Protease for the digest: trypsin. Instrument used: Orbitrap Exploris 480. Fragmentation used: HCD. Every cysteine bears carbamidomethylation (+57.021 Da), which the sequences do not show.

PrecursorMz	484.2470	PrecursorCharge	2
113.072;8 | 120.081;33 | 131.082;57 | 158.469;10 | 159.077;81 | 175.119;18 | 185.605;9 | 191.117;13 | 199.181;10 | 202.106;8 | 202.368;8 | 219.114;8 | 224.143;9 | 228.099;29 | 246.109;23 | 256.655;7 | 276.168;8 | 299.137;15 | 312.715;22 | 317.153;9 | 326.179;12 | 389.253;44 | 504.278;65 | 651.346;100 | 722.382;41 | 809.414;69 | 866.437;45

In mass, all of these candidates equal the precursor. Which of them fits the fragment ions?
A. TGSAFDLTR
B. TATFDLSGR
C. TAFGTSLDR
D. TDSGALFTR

Candidate A. Matches among the b and y ions: 11 for A, 2 for B, 2 for C and 3 for D.

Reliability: 99%
Identified fragments: 120.081 imm. F, 131.082 a2, 159.077 b2, 175.119 y1, 191.117 int(AF-CO), 219.114 int(AF), 228.099 b3-H2O, 246.109 b3, 276.168 y2, 299.137 b4-H2O, 326.179 y5++, 389.253 y3, 504.278 y4, 651.346 y5, 722.382 y6, 809.414 y7, 866.437 y8